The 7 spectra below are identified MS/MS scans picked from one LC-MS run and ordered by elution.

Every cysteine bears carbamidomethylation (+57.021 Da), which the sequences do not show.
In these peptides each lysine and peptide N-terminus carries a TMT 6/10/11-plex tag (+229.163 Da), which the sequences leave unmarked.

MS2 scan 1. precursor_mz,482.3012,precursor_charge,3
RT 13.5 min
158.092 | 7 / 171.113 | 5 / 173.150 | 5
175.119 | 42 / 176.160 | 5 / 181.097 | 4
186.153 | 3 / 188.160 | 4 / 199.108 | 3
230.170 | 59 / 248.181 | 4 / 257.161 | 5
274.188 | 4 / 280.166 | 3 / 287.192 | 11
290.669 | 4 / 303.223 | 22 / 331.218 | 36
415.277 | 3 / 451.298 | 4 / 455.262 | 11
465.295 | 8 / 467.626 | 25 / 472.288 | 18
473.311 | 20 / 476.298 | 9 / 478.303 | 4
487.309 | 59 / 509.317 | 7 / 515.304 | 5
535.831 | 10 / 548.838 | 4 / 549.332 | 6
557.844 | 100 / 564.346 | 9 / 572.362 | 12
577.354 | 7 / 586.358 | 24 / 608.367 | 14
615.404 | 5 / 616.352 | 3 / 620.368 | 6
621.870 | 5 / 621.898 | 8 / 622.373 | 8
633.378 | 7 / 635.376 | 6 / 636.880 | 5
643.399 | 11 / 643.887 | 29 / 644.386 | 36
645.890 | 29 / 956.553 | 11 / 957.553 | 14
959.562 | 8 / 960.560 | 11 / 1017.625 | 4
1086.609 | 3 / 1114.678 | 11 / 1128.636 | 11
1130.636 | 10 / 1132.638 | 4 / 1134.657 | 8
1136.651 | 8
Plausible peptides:
- TPSTKPTVR (prob. 0.99)
Calculated mass: 1443.8815 Da
Mass error: +0.2 ppm
Bond coverage: 8 of 8
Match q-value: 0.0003
Order taken from the database: none
Annotation: 158.092 -> y1-NH3 | 171.113 -> internal-PT-CO | 175.119 -> y1 | 181.097 -> internal-PT-H2O | 199.108 -> internal-PT | 230.170 -> whole tag | 257.161 -> y2-NH3 | 274.188 -> y2 | 303.223 -> a1 | 331.218 -> b1 | 415.277 -> y5++ | 455.262 -> y4-NH3 | 472.288 -> y4 | 476.298 -> precursor-H2O+++ | 478.303 -> b5-H2O++ | 487.309 -> b5++ | 509.317 -> y7++ | 515.304 -> b3 | 535.831 -> b6++ | 548.838 -> y8-H2O++ | 549.332 -> y8-NH3++ | 557.844 -> y8++ | 577.354 -> b7-H2O++ | 586.358 -> b7++ | 616.352 -> b4 | 643.399 -> internal-PSTK | 1017.625 -> y7 | 1114.678 -> y8

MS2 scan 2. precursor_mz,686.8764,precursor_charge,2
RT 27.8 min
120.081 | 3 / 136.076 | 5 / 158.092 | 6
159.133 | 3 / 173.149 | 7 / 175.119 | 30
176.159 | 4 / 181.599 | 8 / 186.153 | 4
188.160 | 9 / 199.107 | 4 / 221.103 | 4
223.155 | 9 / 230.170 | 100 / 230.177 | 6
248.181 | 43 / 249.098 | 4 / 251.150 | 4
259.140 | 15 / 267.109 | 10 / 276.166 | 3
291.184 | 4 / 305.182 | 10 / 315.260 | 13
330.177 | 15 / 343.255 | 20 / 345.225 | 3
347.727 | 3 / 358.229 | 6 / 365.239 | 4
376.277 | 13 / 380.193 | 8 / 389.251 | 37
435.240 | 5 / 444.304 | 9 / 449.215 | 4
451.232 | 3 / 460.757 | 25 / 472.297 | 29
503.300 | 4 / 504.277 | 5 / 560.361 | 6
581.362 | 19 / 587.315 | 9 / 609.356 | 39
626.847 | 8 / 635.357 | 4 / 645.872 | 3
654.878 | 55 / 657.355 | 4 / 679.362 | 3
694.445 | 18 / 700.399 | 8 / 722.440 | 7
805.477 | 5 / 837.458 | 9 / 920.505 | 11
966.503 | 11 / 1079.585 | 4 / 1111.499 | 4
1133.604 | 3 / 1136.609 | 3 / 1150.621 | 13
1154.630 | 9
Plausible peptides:
- LEHIM[+15.9949]DLTR (prob. 0.99)
Calculated mass: 1371.7383 Da
Mass error: -0.1 ppm
Bond coverage: 8 of 8
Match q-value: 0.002
Order taken from the database: none
Annotation: 158.092 -> y1-NH3 | 175.119 -> y1 | 230.170 -> whole tag | 259.140 -> y2-NH3 | 276.166 -> y2 | 315.260 -> a1 | 343.255 -> b1 | 380.193 -> internal-EHI | 389.251 -> y3 | 435.240 -> b5++ | 444.304 -> a2 | 451.232 -> y7++ | 472.297 -> b2 | 504.277 -> y4 | 581.362 -> a3 | 587.315 -> y5-CH4SO | 609.356 -> b3 | 654.878 -> precursor-CH4SO++ | 694.445 -> a4 | 700.399 -> y6-CH4SO | 722.440 -> b4 | 805.477 -> b5-CH4SO | 837.458 -> y7-CH4SO | 920.505 -> b6-CH4SO | 966.503 -> y8-CH4SO | 1079.585 -> b7-H2O

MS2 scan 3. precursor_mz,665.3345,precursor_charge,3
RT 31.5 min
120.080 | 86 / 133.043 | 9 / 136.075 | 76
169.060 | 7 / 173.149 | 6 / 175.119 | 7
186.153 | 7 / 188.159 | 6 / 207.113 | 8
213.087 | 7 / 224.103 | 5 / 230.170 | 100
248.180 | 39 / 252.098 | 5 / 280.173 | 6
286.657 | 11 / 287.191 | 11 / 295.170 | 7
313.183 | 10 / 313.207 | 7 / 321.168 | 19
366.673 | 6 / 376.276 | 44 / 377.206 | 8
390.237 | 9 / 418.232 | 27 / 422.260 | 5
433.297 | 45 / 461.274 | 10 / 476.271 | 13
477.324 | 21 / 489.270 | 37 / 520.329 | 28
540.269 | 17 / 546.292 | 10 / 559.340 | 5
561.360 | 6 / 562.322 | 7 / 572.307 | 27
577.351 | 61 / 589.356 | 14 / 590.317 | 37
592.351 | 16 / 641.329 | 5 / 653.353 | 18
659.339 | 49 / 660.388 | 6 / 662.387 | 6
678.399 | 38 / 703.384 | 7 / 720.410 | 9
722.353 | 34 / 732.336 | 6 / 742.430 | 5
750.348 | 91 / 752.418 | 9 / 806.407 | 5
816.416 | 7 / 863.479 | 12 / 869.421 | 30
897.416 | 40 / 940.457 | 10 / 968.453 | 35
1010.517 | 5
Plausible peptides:
- GMATCFAYGQTGSGK (prob. 0.99)
Calculated mass: 1992.9803 Da
Mass error: +0.7 ppm
Bond coverage: 13 of 14
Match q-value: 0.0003
Order taken from the database: G9-Q10
Annotation: 120.080 -> F immonium | 133.043 -> C(cam) immonium | 136.075 -> Y immonium | 230.170 -> whole tag | 280.173 -> y4-H2O++ | 287.191 -> b1 | 376.276 -> y1 | 390.237 -> a2 | 418.232 -> b2 | 433.297 -> y2 | 461.274 -> a3 | 489.270 -> b3 | 520.329 -> y3 | 559.340 -> y4-H2O | 562.322 -> a4 | 572.307 -> b4-H2O | 577.351 -> y4 | 590.317 -> b4 | 660.388 -> y5-H2O | 678.399 -> y5 | 722.353 -> a5 | 732.336 -> b5-H2O | 750.348 -> b5 | 863.479 -> y7 | 869.421 -> a6 | 897.416 -> b6 | 940.457 -> a7 | 968.453 -> b7

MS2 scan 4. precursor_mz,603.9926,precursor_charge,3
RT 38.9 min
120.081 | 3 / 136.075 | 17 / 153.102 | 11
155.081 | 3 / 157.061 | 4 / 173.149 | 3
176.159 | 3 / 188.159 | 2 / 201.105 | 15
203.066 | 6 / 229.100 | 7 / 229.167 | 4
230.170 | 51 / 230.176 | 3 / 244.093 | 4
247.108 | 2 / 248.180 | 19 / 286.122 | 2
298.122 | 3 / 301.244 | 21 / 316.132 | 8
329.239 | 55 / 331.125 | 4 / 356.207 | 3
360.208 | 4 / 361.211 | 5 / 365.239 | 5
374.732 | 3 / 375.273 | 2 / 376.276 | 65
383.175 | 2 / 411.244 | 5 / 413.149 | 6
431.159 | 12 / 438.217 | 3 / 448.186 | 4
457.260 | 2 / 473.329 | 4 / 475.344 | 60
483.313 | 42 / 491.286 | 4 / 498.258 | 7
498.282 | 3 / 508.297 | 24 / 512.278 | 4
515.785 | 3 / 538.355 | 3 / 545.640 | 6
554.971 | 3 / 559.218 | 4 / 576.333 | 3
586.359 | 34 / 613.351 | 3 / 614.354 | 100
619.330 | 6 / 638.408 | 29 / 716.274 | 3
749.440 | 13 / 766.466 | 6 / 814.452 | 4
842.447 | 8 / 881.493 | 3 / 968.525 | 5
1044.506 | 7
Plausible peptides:
- VPGMPMSDQYVK (prob. 0.99)
Calculated mass: 1808.9571 Da
Mass error: -0.6 ppm
Bond coverage: 9 of 11
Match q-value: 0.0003
Order taken from the database: P2-G3, P5-M6
Annotation: 136.075 -> Y immonium | 155.081 -> internal-PG | 201.105 -> internal-MP-CO | 203.066 -> internal-SD | 229.100 -> internal-MP | 230.170 -> whole tag | 244.093 -> internal-DQ | 286.122 -> internal-PGM | 298.122 -> internal-PMS-H2O | 301.244 -> a1 | 316.132 -> internal-PMS | 329.239 -> b1 | 331.125 -> internal-SDQ | 376.276 -> y1 | 383.175 -> internal-PGMP | 431.159 -> internal-PMSD | 475.344 -> y2 | 483.313 -> b3 | 559.218 -> internal-PMSDQ | 586.359 -> a4 | 614.354 -> b4 | 638.408 -> y3 | 749.440 -> y4-NH3 | 766.466 -> y4 | 814.452 -> a6 | 842.447 -> b6 | 881.493 -> y5 | 968.525 -> y6 | 1044.506 -> b8

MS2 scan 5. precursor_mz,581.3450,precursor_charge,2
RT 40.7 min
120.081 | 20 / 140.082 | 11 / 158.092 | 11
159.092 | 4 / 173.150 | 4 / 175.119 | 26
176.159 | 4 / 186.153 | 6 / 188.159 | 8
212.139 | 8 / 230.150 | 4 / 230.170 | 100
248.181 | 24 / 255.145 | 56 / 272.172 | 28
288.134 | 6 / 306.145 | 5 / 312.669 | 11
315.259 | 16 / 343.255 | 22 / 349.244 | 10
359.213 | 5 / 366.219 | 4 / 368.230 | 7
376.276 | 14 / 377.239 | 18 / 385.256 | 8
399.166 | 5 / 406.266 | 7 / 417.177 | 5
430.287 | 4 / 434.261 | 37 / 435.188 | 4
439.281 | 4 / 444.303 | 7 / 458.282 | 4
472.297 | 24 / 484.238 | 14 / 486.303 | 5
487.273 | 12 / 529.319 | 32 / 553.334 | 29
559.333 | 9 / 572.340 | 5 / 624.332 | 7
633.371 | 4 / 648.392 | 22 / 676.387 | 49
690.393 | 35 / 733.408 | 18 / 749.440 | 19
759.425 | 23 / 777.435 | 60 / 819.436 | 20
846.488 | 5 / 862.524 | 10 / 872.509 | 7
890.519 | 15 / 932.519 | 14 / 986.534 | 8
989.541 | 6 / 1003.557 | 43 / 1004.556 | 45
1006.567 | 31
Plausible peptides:
- LEGFTLPR (prob. 0.99)
Calculated mass: 1160.6756 Da
Mass error: -0.2 ppm
Bond coverage: 7 of 7
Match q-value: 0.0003
Order taken from the database: none
Annotation: 120.081 -> F immonium | 158.092 -> y1-NH3 | 175.119 -> y1 | 230.170 -> whole tag | 255.145 -> y2-NH3 | 272.172 -> y2 | 288.134 -> internal-GFT-H2O | 306.145 -> internal-GFT | 315.259 -> a1 | 343.255 -> b1 | 368.230 -> y3-NH3 | 385.256 -> y3 | 435.188 -> internal-EGFT | 444.303 -> a2 | 472.297 -> b2 | 486.303 -> y4 | 529.319 -> b3 | 572.340 -> precursor-H2O++ | 633.371 -> y5 | 648.392 -> a4 | 676.387 -> b4 | 690.393 -> y6 | 749.440 -> a5 | 759.425 -> b5-H2O | 777.435 -> b5 | 819.436 -> y7 | 862.524 -> a6 | 872.509 -> b6-H2O | 890.519 -> b6

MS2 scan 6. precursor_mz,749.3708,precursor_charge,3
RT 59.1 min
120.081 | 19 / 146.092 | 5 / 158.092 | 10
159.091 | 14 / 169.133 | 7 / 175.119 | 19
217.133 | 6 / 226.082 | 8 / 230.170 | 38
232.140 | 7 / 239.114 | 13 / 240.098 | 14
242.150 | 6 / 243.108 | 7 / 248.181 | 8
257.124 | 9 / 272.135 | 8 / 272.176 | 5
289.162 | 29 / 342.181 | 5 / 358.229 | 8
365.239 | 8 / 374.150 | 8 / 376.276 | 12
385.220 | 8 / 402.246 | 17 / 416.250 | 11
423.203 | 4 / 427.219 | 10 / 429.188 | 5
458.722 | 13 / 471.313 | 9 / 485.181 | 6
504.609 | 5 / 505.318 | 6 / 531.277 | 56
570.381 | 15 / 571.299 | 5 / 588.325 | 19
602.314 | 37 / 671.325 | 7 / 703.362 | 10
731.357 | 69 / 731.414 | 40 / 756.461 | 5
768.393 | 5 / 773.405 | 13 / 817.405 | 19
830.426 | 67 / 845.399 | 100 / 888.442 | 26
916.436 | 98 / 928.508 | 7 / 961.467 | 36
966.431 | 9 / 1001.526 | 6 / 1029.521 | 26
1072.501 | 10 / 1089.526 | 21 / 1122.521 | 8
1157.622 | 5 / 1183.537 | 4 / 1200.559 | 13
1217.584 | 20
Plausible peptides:
- WDAENAIQQMGGQWLGGR (prob. 0.99)
Calculated mass: 2245.0901 Da
Mass error: +0.2 ppm
Bond coverage: 16 of 17
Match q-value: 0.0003
Order taken from the database: G12-Q13
Annotation: 158.092 -> y1-NH3 | 159.091 -> W immonium | 175.119 -> y1 | 230.170 -> whole tag | 232.140 -> y2 | 242.150 -> internal-IQ | 243.108 -> internal-GGQ | 257.124 -> internal-QQ | 272.135 -> y3-NH3 | 289.162 -> y3 | 374.150 -> internal-QMGG | 385.220 -> y4-NH3 | 402.246 -> y4 | 416.250 -> b1 | 429.188 -> internal-GGQW | 531.277 -> b2 | 571.299 -> y5-NH3 | 588.325 -> y5 | 602.314 -> b3 | 703.362 -> a4 | 731.357 -> b4 | 773.405 -> y7 | 817.405 -> a5 | 830.426 -> y8 | 845.399 -> b5 | 888.442 -> a6 | 916.436 -> b6 | 961.467 -> y9 | 1001.526 -> a7 | 1029.521 -> b7 | 1072.501 -> y10-NH3 | 1089.526 -> y10 | 1200.559 -> y11-NH3 | 1217.584 -> y11

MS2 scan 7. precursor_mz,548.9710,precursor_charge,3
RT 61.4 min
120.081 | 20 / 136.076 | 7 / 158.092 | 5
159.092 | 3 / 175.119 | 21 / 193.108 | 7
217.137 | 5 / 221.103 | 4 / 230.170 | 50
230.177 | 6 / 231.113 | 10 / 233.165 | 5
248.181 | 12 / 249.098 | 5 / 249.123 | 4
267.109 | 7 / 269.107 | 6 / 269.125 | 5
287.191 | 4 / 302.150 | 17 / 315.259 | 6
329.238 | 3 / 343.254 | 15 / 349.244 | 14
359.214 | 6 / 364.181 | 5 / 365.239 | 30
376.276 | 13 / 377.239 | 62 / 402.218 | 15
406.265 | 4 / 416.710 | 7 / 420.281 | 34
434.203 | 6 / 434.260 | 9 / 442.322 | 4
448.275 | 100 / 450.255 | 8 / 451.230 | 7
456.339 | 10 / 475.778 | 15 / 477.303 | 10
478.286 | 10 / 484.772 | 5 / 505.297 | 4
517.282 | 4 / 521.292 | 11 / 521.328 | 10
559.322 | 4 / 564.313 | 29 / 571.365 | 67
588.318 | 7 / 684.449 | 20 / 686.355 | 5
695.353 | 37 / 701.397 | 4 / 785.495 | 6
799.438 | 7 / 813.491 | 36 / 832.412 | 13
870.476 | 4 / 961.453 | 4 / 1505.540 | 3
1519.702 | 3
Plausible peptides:
- LIDLEHMLFER (prob. 0.99)
Calculated mass: 1643.8908 Da
Mass error: +0.2 ppm
Bond coverage: 9 of 10
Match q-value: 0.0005
Order taken from the database: F9-E10
Annotation: 120.081 -> F immonium | 158.092 -> y1-NH3 | 175.119 -> y1 | 230.170 -> whole tag | 315.259 -> a1 | 343.254 -> b1 | 416.710 -> y6++ | 434.203 -> y3-NH3 | 451.230 -> y3 | 456.339 -> b2 | 475.778 -> b6++ | 564.313 -> y4 | 571.365 -> b3 | 684.449 -> b4 | 695.353 -> y5 | 785.495 -> a5 | 813.491 -> b5 | 832.412 -> y6 | 961.453 -> y7

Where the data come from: The analysed material came from Rattus norvegicus. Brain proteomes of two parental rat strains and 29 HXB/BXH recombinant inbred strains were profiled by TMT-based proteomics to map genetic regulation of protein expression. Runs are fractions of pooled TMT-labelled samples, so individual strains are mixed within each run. Recorded for this sample: material: whole brain. The digesting enzyme was trypsin. Instrument: Orbitrap Fusion (fragmentation by HCD).